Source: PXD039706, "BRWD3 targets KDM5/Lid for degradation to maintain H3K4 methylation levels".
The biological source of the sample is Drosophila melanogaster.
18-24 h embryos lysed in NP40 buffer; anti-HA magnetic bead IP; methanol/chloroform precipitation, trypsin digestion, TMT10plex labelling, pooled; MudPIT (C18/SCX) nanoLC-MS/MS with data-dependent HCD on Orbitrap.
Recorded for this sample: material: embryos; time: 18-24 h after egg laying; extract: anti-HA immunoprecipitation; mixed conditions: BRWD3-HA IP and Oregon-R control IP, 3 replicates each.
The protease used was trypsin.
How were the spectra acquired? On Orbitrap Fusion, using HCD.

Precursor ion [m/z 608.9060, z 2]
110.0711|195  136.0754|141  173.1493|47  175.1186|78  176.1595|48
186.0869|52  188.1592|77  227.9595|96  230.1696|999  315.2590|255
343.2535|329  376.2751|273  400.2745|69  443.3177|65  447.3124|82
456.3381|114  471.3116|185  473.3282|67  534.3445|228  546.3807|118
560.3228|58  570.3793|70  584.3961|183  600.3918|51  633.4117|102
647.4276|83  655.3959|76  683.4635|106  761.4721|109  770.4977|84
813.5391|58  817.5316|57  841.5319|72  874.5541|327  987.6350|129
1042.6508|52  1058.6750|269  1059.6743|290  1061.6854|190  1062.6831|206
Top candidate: (tmt)-IGALVSAK(tmt), high
Modified residues: a TMT 6/10/11-plex tag on the N-terminus and a TMT 6/10/11-plex tag on K8
Formula: C50[13C]8H103N11[15N]2O14
Matched intensity: 58%
From protein: Puff-specific protein Bx42 (Bx42, P39736)
Species: Drosophila melanogaster
Observed mass: 1215.797 Da
Interpreted peaks: 230.17: tag ion, 315.26: a1, 343.25: b1, 376.28: y1, 400.27: b2, 443.32: a3, 447.31: y2, 471.31: b3, 534.34: y3, 584.40: b4, 600.39: prec-NH3^2, 633.41: y4, 683.46: b5, 770.50: b6, 813.54: a7, 817.53: y6, 841.53: b7, 874.55: y7